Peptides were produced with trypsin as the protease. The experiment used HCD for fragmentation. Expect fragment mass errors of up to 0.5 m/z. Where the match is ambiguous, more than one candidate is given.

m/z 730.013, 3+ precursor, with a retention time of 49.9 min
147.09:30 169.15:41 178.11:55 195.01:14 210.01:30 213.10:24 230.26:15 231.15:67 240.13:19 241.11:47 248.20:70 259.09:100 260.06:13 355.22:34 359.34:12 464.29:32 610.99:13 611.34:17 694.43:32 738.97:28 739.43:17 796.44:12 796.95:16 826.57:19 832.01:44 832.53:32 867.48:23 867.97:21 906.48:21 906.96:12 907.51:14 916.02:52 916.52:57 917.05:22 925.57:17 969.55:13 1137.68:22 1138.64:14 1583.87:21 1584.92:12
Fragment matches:
147.09: y1
248.20: y2
464.29: y4
694.43: y6
906.48: y8
796.44: y14++
832.01: y15++
867.48: y16++
916.02: y17++
611.34: y17+++
259.09: b2
230.26: y2-H2O
241.11: b2-H2O
231.15: a2
738.97: y13++ or b14-H2O++
Proposed peptides: {"EEVPAADLSDRVPDTESETK": 0.99}
Formula: C90H146N24O39
Calculated mass: 2187.0179 Da
Explained intensity: 51%
Bonds covered: 10 of 19
Precursor neutral mass: 2187.017 Da
Stretches of unproven order: D7-V12, P13-D14, T15-E16, S17-E18